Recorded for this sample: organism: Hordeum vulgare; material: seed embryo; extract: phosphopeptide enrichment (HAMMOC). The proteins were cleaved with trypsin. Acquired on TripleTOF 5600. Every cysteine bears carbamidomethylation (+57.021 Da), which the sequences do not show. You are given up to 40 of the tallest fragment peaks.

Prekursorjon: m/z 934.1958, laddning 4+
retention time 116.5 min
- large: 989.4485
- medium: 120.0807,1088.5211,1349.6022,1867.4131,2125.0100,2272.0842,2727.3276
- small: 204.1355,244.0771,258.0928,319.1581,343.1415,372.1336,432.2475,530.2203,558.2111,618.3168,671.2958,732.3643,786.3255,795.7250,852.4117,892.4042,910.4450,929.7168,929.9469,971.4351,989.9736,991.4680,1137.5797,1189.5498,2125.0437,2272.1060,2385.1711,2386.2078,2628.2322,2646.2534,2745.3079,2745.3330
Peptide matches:
1) HTKPGILSMANAGPNTN(deam)GSQFFICTVPCNWLDGK, 0.50
2) HTKPGILSMANAGPN(deam)TNGSQFFICTVPCNWLDGK, 0.10
3) HTKPGILSMAN(deam)AGPNTNGSQFFICTVPCNWLDGK, 0.10
4) HTKPGILSMANAGPNTNGSQ(deam)FFICTVPCNWLDGK, 0.05
The site of the modification is ambiguous.
Peak identities, assuming the first:
- Imm-F, 120.0807
- y2, 204.1355
- int PC, 258.0928
- y3, 319.1581
- int PCN, 372.1336
- y4, 432.2475
- int PCNW, 558.2111
- y5, 618.3168
- int PCNWL, 671.2958
- y6, 732.3643
- int PCNWLD, 786.3255
- b23+++, 795.7250
- y7, 892.4042
- precursor-NH3++++, 929.9469
- y8-H2O, 971.4351
- y8, 989.4485
- y9, 1088.5211
- y10, 1189.5498
- y11, 1349.6022
- b21, 2125.0100
- b22, 2272.0842
- b23, 2385.1711
- b25-H2O, 2628.2322
- b25, 2646.2534
- b26-H2O, 2727.3276
- b26, 2745.3079